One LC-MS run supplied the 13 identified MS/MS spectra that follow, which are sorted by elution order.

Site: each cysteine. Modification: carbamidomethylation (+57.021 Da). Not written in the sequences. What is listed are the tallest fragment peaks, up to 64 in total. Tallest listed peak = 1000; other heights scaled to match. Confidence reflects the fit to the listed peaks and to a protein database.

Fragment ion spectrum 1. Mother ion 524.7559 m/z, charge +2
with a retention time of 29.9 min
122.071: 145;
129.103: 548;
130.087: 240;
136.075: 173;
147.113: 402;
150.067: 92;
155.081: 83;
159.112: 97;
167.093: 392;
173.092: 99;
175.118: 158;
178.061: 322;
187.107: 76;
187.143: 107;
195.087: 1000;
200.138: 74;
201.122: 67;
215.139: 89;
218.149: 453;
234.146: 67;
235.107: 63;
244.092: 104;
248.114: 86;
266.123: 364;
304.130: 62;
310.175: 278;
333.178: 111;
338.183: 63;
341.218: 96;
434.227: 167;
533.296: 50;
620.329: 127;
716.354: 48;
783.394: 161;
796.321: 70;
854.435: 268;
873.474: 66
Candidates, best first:
#1 GHAYSVTDAK (almost certain, 99%)
Annotated peaks: b2 = 195.087, y1-H2O = 129.103, y2 = 218.149, y1 = 147.113, a2 = 167.093, b3 = 266.123, y8 = 854.435, y1-NH3 = 130.087, imm(Y) = 136.075, y4 = 434.227, y7 = 783.394, y6 = 620.329, y3 = 333.178, int(SV-CO) = 159.112, b3-H2O = 248.114, int(SV) = 187.107, y2-H2O = 200.138, y2-NH3 = 201.122, int(AY) = 235.107, y5 = 533.296

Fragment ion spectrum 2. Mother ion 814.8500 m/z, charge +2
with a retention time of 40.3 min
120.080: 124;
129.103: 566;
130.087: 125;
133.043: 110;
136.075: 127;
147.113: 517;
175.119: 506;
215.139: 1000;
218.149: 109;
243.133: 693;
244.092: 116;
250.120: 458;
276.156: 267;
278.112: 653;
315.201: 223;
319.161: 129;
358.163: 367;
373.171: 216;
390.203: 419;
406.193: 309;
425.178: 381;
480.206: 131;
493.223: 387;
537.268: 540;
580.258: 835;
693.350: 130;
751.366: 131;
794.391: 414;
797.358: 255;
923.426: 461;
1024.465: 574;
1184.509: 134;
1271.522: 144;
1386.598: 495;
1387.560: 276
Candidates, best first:
#1 LEDSCTETISSSGDK (almost certain, 99%)
Annotated peaks: a2 = 215.139, y6 = 580.258, b2 = 243.133, y10 = 1024.465, y1-H2O = 129.103, y1 = 147.113, y9 = 923.426, y8 = 794.391, y5 = 493.223, b3 = 358.163, y4 = 406.193, y12 = 1271.522, y11 = 1184.509, y7 = 693.350, y3 = 319.161, y1-NH3 = 130.087, imm(C(cam)) = 133.043

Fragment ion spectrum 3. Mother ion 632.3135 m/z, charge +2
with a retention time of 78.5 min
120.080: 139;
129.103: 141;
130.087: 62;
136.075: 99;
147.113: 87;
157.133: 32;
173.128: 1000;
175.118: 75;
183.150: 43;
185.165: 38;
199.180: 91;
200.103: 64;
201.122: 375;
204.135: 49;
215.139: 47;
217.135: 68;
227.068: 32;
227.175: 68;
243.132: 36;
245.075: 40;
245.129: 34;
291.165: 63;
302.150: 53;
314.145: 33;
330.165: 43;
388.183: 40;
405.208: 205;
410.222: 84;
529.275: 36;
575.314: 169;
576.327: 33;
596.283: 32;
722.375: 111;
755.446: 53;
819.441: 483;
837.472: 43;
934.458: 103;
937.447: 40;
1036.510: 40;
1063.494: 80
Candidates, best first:
#1 SLEDPFGINSGK (almost certain, 99%)
Annotated peaks: a2 = 173.128, y8 = 819.441, b2 = 201.122, y4 = 405.208, y6 = 575.314, y1-H2O = 129.103, imm(F) = 120.080, y7 = 722.375, y9 = 934.458, y1 = 147.113, y8²⁺ = 410.222, y10 = 1063.494, int(PF-CO) = 217.135, y3 = 291.165, y1-NH3 = 130.087, int(PFG) = 302.150, y2 = 204.135, int(LE-CO) = 215.139, b3 = 330.165, y4-NH3 = 388.183, int(ED) = 245.075, int(LE) = 243.132, int(PFGIN) = 529.275, int(PF) = 245.129, int(ED-H2O) = 227.068

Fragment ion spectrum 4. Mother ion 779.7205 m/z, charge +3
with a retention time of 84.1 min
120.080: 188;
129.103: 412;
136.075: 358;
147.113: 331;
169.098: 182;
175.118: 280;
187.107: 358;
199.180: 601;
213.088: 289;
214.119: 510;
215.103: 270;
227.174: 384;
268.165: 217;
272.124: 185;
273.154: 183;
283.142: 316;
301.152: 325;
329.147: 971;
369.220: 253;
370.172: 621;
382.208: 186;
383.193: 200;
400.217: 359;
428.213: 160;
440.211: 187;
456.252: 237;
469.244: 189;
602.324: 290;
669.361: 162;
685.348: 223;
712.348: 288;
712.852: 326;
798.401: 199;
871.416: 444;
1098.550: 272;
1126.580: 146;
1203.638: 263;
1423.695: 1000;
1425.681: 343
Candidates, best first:
#1 GGVDVSGGVSVPDINLGEGHMNVK (highly likely, 90%)
Annotated peaks: y13 = 1423.695, b4 = 329.147, b3 = 214.119, y8 = 871.416, y1-H2O = 129.103, a5 = 400.217, y1 = 147.113, y13²⁺ isotope = 712.852, a4 = 301.152, y13²⁺ = 712.348, y10 = 1098.550, y6 = 685.348, int(PDIN) = 440.211, int(GVD) = 272.124, b5 = 428.213

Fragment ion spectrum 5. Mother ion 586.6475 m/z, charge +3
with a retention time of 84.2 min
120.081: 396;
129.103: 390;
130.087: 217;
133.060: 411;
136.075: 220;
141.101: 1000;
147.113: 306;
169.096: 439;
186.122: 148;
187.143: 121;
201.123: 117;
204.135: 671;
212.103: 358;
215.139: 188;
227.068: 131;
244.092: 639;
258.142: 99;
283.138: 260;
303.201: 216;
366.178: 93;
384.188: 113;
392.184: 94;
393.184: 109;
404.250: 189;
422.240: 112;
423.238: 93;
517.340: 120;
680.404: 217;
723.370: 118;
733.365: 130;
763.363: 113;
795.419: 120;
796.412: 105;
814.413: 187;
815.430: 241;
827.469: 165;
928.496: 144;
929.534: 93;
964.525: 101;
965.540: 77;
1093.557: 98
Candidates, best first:
#1 APPNATLEHFYLTVGK (almost certain, 99%)
Annotated peaks: a2 = 141.101, y2 = 204.135, b2 = 169.096, imm(F) = 120.081, y1-H2O = 129.103, int(PN) = 212.103, y1 = 147.113, int(PNA) = 283.138, imm(Y) = 136.075, y1-NH3 = 130.087, y6 = 680.404, y3 = 303.201, y4 = 404.250, int(TL) = 215.139, y7 = 827.469, y2-H2O = 186.122, int(TL-CO) = 187.143, y14²⁺ = 795.419, y5 = 517.340, int(TV) = 201.123, int(PNAT) = 384.188, y8 = 964.525, y9 = 1093.557

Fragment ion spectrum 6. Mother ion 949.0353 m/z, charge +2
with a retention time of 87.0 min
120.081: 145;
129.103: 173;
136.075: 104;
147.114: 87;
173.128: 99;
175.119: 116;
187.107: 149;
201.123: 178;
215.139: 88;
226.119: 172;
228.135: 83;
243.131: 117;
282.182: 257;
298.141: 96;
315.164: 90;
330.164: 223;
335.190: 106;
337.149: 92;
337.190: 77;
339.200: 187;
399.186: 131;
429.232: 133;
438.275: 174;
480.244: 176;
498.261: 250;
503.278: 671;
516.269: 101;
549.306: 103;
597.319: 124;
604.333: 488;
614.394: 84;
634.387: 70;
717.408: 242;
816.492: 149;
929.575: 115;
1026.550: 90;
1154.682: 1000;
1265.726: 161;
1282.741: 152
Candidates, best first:
#1 VSLESVQPQLVITPASTK (almost certain, 99%)
Annotated peaks: y11 = 1154.682, y5 = 503.278, y6 = 604.333, b3-H2O = 282.182, b5-H2O = 498.261, y7 = 717.408, int(SL) = 201.123, int(PQLV) = 438.275, y1-H2O = 129.103, int(QP) = 226.119, y12-NH3 = 1265.726, y12 = 1282.741, b2 = 187.107, y8 = 816.492, b4 = 429.232, b6-H2O = 597.319, y9 = 929.575, y3 = 335.190, b5 = 516.269, int(SL-CO) = 173.128, int(IT) = 215.139, y1 = 147.114, int(VQ) = 228.135

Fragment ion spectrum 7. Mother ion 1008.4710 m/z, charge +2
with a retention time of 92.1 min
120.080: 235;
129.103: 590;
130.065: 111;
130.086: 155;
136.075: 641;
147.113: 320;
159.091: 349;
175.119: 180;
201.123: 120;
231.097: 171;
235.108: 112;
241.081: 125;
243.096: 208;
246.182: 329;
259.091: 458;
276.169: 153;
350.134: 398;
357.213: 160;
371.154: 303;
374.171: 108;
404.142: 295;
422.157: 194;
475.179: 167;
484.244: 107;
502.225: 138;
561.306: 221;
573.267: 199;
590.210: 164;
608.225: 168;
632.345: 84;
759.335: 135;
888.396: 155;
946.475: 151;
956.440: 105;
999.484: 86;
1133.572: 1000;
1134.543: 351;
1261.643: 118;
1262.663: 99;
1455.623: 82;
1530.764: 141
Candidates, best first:
#1 EEYADFKPFEQAWEVK (almost certain, 99%)
Annotated peaks: y9 = 1133.572, imm(Y) = 136.075, y1-H2O = 129.103, b2 = 259.091, int(YAD) = 350.134, imm(W) = 159.091, y2 = 246.182, y1 = 147.113, b3-H2O = 404.142, imm(F) = 120.080, y4 = 561.306, int(PFEQA) = 573.267, b3 = 422.157, a2 = 231.097, b5 = 608.225, b4-H2O = 475.179, b5-H2O = 590.210, y3-H2O = 357.213, y1-NH3 = 130.086, int(FK) = 276.169, b2-H2O = 241.081, y10 = 1261.643, int(YA) = 235.108, int(PFE) = 374.171, parent-H2O²⁺ = 999.484, y5 = 632.345, b12 = 1455.623

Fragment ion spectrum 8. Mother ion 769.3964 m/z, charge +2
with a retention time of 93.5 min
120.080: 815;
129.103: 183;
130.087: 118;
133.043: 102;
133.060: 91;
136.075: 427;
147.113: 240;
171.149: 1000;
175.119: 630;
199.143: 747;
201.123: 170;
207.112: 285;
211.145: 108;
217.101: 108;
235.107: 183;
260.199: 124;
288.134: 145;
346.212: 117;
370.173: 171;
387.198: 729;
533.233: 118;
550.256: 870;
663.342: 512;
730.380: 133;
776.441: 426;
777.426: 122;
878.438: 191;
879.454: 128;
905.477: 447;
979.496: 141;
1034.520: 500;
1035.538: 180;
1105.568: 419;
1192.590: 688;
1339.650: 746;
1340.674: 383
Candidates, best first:
#1 VVFSAEELIYPDR (almost certain, 99%)
Annotated peaks: a2 = 171.149, y4 = 550.256, imm(F) = 120.080, b2 = 199.143, y11 = 1339.650, y3 = 387.198, y10 = 1192.590, y1 = 175.119, y5 = 663.342, y8 = 1034.520, y7 = 905.477, imm(Y) = 136.075, y6 = 776.441, y9 = 1105.568, int(FS-CO) = 207.112, int(FS) = 235.107, y3-NH3 = 370.173, y4-NH3 = 533.233, b3 = 346.212

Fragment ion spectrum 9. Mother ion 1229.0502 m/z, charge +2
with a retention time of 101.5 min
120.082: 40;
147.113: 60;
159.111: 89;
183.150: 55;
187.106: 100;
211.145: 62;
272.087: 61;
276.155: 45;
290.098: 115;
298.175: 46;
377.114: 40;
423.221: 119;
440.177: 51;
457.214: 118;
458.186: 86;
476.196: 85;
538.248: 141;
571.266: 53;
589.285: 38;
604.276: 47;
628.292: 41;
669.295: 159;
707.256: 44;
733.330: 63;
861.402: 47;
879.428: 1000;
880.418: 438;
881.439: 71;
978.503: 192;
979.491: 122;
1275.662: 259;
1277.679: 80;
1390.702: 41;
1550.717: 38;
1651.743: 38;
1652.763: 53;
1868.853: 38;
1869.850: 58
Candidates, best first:
#1 SVSSDLGCTCDPSIVPIMDFEK (almost certain, 99%)
Annotated peaks: y7 = 879.428, y11 = 1275.662, y8 = 978.503, y5 = 669.295, y4 = 538.248, y3 = 423.221, int(PIMD) = 457.214, int(SSD) = 290.098, b2 = 187.106, a2 = 159.111, b5-H2O = 458.186, b5 = 476.196, int(PI) = 211.145, int(SSD-H2O) = 272.087, y1 = 147.113, y16 isotope = 1869.850, int(PI-CO) = 183.150, b6-H2O = 571.266, int(PIMDF) = 604.276, y7-H2O = 861.402, int(PSI) = 298.175, y2 = 276.155, y12 = 1390.702, b7-H2O = 628.292, imm(F) = 120.082, int(TCD) = 377.114, b6 = 589.285, y13 = 1550.717, y16 = 1868.853, y14 = 1651.743

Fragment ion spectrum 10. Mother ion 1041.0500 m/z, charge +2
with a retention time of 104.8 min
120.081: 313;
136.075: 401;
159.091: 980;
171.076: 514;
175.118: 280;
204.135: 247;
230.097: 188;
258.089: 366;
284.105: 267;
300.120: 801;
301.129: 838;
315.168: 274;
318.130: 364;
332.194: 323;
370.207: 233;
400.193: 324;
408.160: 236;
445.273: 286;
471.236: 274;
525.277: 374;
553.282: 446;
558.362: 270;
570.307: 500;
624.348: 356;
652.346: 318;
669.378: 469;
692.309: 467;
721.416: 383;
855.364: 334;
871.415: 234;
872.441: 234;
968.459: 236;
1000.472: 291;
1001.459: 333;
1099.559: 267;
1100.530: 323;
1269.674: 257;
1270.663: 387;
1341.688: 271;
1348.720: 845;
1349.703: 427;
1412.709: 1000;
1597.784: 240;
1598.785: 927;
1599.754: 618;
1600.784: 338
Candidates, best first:
#1 VGIWNVPYM(ox)ANVYLIQGK (highly likely, 90%)
Annotated peaks: y12 = 1412.709, imm(W) = 159.091, y12-CH4SO = 1348.720, b5 = 570.307, b6 = 669.378, int(PYM(ox)ANV) = 692.309, b5-NH3 = 553.282, imm(Y) = 136.075, y6 = 721.416, y3 = 332.194, b6-NH3 = 652.346, y4 = 445.273, int(GIWN) = 471.236, y3-NH3 = 315.168, y5 = 558.362, y2 = 204.135, int(PYM(ox)) = 408.160

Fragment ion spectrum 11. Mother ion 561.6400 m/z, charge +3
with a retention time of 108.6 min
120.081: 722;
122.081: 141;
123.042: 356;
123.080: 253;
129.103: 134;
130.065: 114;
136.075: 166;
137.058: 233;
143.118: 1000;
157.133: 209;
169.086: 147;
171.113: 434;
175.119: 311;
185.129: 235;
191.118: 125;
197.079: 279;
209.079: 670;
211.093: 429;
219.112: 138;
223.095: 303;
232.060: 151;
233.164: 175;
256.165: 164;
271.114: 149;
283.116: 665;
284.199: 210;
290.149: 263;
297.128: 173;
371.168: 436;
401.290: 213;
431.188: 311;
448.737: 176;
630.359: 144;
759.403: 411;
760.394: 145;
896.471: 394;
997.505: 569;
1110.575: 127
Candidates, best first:
#1 GILAAFLTHENDLLR (highly likely, 90%)
Annotated peaks: a2 = 143.118, imm(F) = 120.081, y8 = 997.505, b2 = 171.113, y6 = 759.403, y7 = 896.471, y1 = 175.119, int(AAF) = 290.149, int(LA) = 185.129, y3 = 401.290, b3 = 284.199, int(LA-CO) = 157.133, y7²⁺ = 448.737, int(LAA) = 256.165, y5 = 630.359, int(AF) = 219.112, y9 = 1110.575, int(AF-CO) = 191.118

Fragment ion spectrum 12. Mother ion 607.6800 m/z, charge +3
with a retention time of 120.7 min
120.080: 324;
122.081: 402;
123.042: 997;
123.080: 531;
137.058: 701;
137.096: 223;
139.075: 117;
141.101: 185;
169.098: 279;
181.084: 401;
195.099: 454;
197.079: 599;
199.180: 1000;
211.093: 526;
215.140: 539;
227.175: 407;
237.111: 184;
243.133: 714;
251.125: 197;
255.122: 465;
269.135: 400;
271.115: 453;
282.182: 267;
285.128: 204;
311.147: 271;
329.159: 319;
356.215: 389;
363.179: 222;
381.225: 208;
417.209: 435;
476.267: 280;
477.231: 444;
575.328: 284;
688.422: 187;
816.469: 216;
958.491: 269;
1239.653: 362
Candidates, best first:
#1 ILELLPALTTLMNHNK (highly likely, 90%)
Annotated peaks: a2 = 199.180, b2 = 227.175, b3 = 356.215, y11 = 1239.653, y8 = 958.491

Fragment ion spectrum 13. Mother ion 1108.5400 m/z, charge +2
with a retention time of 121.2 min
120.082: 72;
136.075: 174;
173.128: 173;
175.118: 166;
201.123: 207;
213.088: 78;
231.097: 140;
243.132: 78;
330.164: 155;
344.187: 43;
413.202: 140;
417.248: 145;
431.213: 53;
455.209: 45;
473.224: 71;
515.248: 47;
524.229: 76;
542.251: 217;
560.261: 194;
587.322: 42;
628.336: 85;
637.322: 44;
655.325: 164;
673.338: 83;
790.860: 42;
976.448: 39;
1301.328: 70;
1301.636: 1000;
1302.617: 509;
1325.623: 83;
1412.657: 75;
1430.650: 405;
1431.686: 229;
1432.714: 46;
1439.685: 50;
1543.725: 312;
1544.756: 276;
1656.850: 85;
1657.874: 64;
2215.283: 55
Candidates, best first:
#1 SLETEIIEPLETAEEDLER (almost certain, 99%)
Annotated peaks: y11 = 1301.636, y12 = 1430.650, y13 = 1543.725, b5-H2O = 542.251, b2 = 201.123, b5 = 560.261, a2 = 173.128, y1 = 175.118, b6-H2O = 655.325, b3 = 330.164, y3 = 417.248, b4-H2O = 413.202, int(ET) = 231.097, y14 = 1656.850, b6 = 673.338, int(ET-H2O) = 213.088, int(LE) = 243.132, y12-H2O = 1412.657, int(LETE) = 473.224, b4 = 431.213, y4-NH3 = 515.248

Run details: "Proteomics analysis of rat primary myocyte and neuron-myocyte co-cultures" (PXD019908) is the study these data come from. The material is from Rattus norvegicus. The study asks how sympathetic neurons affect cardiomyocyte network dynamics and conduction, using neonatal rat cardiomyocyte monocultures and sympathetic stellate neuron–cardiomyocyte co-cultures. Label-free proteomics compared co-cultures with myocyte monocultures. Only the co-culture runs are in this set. Cell lysates run briefly into SDS-PAGE, in-gel reduction, alkylation and trypsin digestion; nanoLC on 50 cm C18 column with 2 h gradient, Q Exactive label-free DDA. Protease: trypsin. The mass spectrometer used for acquisition was Q Exactive.